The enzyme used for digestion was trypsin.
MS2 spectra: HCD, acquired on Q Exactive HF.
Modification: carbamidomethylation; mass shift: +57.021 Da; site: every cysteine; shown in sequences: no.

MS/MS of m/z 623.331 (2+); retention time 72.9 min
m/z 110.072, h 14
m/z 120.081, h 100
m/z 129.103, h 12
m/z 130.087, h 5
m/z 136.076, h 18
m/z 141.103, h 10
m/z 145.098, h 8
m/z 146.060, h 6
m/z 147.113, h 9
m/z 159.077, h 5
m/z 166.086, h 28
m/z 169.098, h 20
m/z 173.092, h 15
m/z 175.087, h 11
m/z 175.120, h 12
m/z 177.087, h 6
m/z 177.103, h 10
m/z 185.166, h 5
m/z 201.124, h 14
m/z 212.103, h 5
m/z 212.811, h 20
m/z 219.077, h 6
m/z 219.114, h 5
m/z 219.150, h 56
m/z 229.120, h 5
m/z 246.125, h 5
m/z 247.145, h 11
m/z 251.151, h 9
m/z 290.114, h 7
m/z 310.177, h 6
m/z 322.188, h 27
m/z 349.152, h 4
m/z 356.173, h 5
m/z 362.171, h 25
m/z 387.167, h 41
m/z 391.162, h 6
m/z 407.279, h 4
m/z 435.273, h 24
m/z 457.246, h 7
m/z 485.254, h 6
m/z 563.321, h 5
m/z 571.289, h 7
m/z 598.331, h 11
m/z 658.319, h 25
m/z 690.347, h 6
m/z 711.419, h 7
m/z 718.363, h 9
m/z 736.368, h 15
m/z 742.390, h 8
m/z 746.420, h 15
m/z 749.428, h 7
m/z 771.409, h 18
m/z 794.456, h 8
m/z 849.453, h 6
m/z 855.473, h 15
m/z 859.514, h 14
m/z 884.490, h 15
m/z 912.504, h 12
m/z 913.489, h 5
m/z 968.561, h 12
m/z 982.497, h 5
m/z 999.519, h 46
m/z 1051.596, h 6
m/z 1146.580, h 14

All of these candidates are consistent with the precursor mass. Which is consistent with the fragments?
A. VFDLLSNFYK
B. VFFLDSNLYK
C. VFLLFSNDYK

VFDLLSNFYK, option A. Matched b and y fragment ions: 11 for A, 5 for B and 5 for C.

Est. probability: 99%
Ions assigned: 120.081 -> F immonium; 219.150 -> a2; 999.519 -> y8; 658.319 -> y5; 362.171 -> b3; 771.409 -> y6; 136.076 -> Y immonium; 884.490 -> y7; 201.124 -> internal LS; 1146.580 -> y9; 129.103 -> y1-18; 247.145 -> b2; 147.113 -> y1; 571.289 -> y4; 457.246 -> y3; 310.177 -> y2; 130.087 -> y1-17; 982.497 -> y8-17; 229.120 -> internal DL; 349.152 -> internal SNF